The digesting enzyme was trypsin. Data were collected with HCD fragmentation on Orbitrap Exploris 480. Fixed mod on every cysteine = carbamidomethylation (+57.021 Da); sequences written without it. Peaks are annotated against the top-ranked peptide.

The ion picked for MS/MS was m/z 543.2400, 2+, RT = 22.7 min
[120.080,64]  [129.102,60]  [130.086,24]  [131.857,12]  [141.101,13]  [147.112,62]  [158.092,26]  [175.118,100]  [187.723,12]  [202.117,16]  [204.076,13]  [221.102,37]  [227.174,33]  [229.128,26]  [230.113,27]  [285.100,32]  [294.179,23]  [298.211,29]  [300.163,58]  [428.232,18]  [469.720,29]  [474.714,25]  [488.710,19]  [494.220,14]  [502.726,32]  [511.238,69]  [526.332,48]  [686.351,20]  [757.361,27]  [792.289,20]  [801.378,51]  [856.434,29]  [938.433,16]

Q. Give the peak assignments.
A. [(147.112, "y1 +K"), (294.179, "y2 +F"), (300.163, "y5(2+) +FSA"), (686.351, "y6 +S"), (801.378, "y7 +D"), (938.433, "y8 +H"), (469.720, "y8(2+)"), (285.100, "b2 +M[Oxidation]H"), (792.289, "b7"), (129.102, "y1-H2O"), (130.086, "y1-NH3"), (221.102, "b2-CH4SO"), (511.238, "precursor-CH4SO(2+)"), (120.080, "immonium F")]

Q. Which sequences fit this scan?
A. M[Oxidation]HDSFSAFK (confidence 99%)

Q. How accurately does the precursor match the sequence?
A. Using the theoretical m/z of 543.2397, one obtains an error of +0.6 ppm.

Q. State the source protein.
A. Succinate dehydrogenase [ubiquinone] iron-sulfur subunit, mitochondrial (sdhb-1, Q09545), residues 248 to 256; the same sequence is also encoded elsewhere (other genes: 1).

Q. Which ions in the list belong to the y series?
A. y1, y2, y5, y6, y7 and y8.